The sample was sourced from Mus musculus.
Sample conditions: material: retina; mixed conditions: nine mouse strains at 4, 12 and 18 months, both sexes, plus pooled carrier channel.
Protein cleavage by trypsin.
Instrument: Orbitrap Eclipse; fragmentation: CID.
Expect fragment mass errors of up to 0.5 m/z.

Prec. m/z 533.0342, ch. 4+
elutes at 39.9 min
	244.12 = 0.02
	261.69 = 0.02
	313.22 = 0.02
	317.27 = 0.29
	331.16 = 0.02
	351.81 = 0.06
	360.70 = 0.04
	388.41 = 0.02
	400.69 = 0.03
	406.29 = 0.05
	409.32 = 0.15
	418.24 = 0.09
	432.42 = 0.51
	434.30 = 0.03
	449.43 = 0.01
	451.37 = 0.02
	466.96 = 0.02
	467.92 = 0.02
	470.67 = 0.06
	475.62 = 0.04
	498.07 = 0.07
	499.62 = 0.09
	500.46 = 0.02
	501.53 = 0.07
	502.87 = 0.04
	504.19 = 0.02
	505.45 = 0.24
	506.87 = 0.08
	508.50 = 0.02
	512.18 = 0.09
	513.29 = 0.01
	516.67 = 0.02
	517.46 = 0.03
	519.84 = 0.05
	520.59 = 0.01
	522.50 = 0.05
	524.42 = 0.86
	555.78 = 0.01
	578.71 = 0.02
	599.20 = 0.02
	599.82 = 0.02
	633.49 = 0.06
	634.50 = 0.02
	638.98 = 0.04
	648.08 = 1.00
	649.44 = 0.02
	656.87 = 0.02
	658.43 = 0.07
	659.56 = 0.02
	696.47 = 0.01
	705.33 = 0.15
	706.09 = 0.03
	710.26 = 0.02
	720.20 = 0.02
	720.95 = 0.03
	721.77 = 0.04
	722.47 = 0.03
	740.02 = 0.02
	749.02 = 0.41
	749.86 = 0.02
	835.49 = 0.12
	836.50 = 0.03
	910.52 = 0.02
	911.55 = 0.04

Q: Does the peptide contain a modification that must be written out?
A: Yes. On the peptide: a TMTpro tag on the N-terminus, carbamidomethylation on C8 and a TMTpro tag on K12.

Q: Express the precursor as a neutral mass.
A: 2128.108 Da [(m/z − 1.00728) × 4].

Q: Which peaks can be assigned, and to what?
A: {"648.08": "y8²⁺", "432.42": "y8³⁺", "705.33": "y9²⁺ +D", "749.02": "y10²⁺ +S", "499.62": "y10³⁺", "406.29": "b1 +[TMTpro]-T", "505.45": "b2 +V", "633.49": "b3 +Q", "317.27": "b3²⁺", "835.49": "b5 +SD", "418.24": "b5²⁺", "634.50": "b3 M+1", "836.50": "b5 M+1"}

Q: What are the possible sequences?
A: [TMTpro]-TVQSDPSC[Carbamidomethyl]EDVK[TMTpro]R
ID confidence: near certain

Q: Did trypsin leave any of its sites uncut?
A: 1; cleavage was missed after K12.

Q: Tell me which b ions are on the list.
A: b1, b2, b3 and b5.

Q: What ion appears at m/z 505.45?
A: The m/z 505.45 peak is b2, meaning the first 2 residues (TV), charge 1+.

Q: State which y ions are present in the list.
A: y8, y9 and y10.